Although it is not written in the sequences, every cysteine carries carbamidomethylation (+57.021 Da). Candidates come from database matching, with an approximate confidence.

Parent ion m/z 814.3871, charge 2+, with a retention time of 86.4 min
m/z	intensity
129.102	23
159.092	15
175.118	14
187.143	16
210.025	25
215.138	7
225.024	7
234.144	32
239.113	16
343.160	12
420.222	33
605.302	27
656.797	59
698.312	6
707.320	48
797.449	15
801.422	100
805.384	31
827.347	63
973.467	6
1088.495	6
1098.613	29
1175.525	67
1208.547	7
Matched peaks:
234.14 → y2 +SK
420.22 → y3 +W
605.30 → y5 +GQ
801.42 → y7 +PV
973.47 → y9 +GD
1088.50 → y10 +D
1175.53 → y11 +S
656.80 → y12²⁺ +H
707.32 → y13²⁺ +T
215.14 → b2 +TL
827.35 → b8
1208.55 → b12
129.10 → y1-H2O
698.31 → y13-H2O²⁺
187.14 → a2
805.38 → p-H2O²⁺
239.11 → int(TH)
159.09 → immonium W
Best candidate: TLTHSDGDPVGQWSK [99%]
Modifications: none; Chemical formula: C70H106N20O25; Error: -2.5 ppm; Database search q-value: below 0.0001; From protein: Glycine-glutamate dipeptide porin (opdP, Q88PG7); Protein positions: 134-148; Precursor neutral mass: 1626.760 Da; Order taken from the database: T1-L2, G7-D8, P9-V10, G11-Q12, S14-K15

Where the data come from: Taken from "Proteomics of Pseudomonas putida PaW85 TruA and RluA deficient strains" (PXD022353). Source organism: Pseudomonas putida KT2440. The sample: strain: PaW85 (KT2440 isogenic); material: whole cells; genotype: truA deletion; medium: M9 glucose + casamino acids; time: mid-log phase. Proteolysis: trypsin. The data come from LTQ Orbitrap XL.